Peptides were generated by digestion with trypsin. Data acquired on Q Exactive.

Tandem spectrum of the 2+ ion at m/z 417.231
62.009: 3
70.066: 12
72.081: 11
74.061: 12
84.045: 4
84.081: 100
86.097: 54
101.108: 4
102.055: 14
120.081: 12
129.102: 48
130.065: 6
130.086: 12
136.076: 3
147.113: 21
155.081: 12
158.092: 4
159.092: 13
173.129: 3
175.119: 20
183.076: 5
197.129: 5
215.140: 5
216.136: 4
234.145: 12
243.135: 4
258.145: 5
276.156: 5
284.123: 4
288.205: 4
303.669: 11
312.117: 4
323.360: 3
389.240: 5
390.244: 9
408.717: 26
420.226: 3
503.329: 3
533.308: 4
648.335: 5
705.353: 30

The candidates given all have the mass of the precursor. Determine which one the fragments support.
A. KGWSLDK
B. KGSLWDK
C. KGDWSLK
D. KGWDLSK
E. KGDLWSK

Answer: E

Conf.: 99%
Peak assignments: immonium K-17 (84.081); immonium L/I (86.097); y1-18 (129.102); y6 (705.353); parent-17^2+ (408.717); y1 (147.113); immonium W (159.092); y1-17 (130.086); y2 (234.145); y5 (648.335); y2-18 (216.136); a1 (101.108); y4 (533.308); b3-17 (284.123); y3 (420.226)